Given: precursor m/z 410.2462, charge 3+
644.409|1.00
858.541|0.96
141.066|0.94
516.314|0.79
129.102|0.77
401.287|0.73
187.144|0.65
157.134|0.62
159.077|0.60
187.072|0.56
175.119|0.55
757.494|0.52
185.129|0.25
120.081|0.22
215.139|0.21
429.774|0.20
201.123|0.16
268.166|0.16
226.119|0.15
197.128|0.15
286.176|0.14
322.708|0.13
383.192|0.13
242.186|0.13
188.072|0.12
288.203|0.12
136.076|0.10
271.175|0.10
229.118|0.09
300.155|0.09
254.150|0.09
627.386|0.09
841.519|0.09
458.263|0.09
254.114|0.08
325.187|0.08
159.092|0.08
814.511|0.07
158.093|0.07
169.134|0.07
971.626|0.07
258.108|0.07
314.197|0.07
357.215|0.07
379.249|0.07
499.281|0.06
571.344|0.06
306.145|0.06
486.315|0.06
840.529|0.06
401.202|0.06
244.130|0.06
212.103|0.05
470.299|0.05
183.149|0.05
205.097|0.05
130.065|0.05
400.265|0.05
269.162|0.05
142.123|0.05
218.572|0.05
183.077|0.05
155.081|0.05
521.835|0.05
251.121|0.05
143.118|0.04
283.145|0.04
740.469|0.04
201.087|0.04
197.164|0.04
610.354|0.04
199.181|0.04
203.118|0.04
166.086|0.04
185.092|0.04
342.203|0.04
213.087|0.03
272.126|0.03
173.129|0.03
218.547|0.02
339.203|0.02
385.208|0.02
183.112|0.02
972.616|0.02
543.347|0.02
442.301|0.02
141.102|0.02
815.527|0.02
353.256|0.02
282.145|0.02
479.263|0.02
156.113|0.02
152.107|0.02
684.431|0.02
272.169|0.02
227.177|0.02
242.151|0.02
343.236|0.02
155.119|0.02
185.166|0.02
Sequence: ADAITLKDILR - 99%
Mods: none | Molecular formula: C54H97N15O17 | Precursor error: -1.6 ppm | Share of listed intensity explained: 69% | Bond coverage: 9 of 10 | Source protein: Transaldolase (AA0117_g5183, A0A177DIQ1) | Location: 309-319 | Order not fixed by the main ion series: A1-D2
Annotated peaks:
157.13  internal-AI-CO
158.09  y1-NH3
159.08  a2
175.12  y1
185.13  internal-AI
187.07  b2
187.14  internal-IT-CO
197.13  internal-IT-H2O
199.18  internal-IL-CO
201.12  internal-DI-CO
215.14  internal-IT
227.18  internal-IL
229.12  internal-DI
242.19  internal-LK
244.13  internal-KD
258.11  b3
268.17  internal-AIT-H2O
271.18  y2-NH3
286.18  internal-AIT
288.20  y2
300.16  internal-DAI
314.20  y5-NH3++
322.71  y5++
342.20  internal-DIL
343.24  internal-TLK
357.22  b7++
379.25  y6++
401.20  internal-DAIT
401.29  y3
429.77  y7++
458.26  internal-TLKD
470.30  internal-LKDI
486.32  y8++
516.31  y4
521.84  y9++
627.39  y5-NH3
644.41  y5
740.47  y6-NH3
757.49  y6
840.53  y7-H2O
841.52  y7-NH3
858.54  y7
971.63  y8

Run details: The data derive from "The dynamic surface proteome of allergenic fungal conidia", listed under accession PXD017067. Recorded for this sample: organism: Alternaria alternata; material: resting conidia. The digesting enzyme was trypsin. Acquisition instrument: Q Exactive.